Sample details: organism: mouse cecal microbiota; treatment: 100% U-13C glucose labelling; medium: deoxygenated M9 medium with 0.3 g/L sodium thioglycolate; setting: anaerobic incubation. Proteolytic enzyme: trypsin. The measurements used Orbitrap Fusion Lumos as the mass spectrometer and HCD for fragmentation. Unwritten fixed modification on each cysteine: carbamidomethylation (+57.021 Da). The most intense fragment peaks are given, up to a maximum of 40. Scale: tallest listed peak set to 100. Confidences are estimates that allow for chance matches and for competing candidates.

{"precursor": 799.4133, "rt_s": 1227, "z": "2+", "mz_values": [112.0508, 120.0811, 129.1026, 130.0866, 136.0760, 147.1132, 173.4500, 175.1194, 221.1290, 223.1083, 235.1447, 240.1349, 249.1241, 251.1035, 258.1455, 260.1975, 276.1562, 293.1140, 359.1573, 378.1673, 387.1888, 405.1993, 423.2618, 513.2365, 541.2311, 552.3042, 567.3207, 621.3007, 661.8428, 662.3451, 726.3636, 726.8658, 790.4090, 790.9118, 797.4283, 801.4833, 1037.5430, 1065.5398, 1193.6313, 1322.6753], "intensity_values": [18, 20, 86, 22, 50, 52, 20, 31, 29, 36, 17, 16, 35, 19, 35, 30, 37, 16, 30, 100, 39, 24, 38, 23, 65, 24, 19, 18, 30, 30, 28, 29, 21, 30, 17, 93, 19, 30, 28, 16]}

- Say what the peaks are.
  378.17 int YVD
129.10 y1-H2O+
147.11 y1+
136.08 immonium Y
387.19 y3-H2O+
276.16 y2+
223.11 a2+
258.15 y2-H2O+
662.35 b11++ isotope
1065.54 b9+
661.84 b11++
790.91 precursor-H2O++ isotope
726.87 b12++ isotope
726.36 b12++
1193.63 b10+
405.20 y3+
130.09 y1-NH3+
790.41 precursor-H2O++
120.08 immonium F
567.32 y9++
251.10 b2+
1037.54 a9+
621.30 b5+
1322.68 b11+

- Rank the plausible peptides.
  SYVDRPFSIKEEK
Certainty: 0.99

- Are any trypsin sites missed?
  Count: 1. Location: after K10.

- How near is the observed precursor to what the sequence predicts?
  The m/z should be 799.4147 in theory, so the error is -1.7 ppm.

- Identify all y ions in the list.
  y1, y2, y3 and y9.